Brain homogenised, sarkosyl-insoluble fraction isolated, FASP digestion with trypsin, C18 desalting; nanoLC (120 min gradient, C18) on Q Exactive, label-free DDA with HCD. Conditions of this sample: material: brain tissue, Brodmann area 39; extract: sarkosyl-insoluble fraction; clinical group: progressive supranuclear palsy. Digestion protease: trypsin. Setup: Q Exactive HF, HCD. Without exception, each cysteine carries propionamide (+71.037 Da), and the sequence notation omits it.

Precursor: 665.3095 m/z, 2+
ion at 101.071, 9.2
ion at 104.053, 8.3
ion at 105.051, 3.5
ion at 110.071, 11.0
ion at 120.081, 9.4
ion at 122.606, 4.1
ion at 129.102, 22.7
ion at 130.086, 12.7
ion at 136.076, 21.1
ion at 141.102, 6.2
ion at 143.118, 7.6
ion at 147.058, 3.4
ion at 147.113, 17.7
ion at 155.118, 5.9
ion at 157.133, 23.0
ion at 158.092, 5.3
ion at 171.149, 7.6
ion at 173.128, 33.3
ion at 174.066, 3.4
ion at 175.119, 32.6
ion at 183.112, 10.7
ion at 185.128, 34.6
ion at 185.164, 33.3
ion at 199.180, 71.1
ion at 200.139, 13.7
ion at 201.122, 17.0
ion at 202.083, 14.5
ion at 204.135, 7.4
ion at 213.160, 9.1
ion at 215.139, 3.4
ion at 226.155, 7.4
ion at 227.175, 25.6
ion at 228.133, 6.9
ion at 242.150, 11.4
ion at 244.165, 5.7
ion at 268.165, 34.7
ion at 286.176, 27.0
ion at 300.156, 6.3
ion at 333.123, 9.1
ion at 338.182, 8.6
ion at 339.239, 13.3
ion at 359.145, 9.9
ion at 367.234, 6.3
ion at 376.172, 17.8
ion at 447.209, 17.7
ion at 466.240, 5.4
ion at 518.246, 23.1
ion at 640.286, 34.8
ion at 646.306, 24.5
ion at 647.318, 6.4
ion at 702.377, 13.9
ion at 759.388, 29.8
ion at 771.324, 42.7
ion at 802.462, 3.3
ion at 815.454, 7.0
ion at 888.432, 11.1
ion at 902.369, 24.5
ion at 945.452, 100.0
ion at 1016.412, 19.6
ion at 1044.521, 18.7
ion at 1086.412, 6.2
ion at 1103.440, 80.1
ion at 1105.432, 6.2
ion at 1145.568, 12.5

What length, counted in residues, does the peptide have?
A total of 10 residues.

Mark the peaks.
y1 at 175.119; y2 at 338.182; y3 at 466.240; y4 at 640.286; y5 at 771.324; y6 at 902.369; y7 at 1016.412; y8 at 1103.440; b2 at 227.175; y1-NH3 at 158.092; y8-NH3 at 1086.412; a2 at 199.180; SNM internal at 333.123; imm Q at 101.071; imm M at 104.053; imm Y at 136.076

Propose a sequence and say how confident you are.
#1 LLSNMMCQYR - 99%

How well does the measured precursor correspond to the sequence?
With a calculated m/z of 665.3092, the error comes to +0.4 ppm.

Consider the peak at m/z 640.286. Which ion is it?
The ion y4 accounts for m/z 640.286: the last 4 residues (CQYR), charge 1+.

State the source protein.
Proteasome subunit beta type-8 (PSMB8, P28062), residues 154 to 163.

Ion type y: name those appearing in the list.
y1, y2, y3, y4, y5, y6, y7 and y8.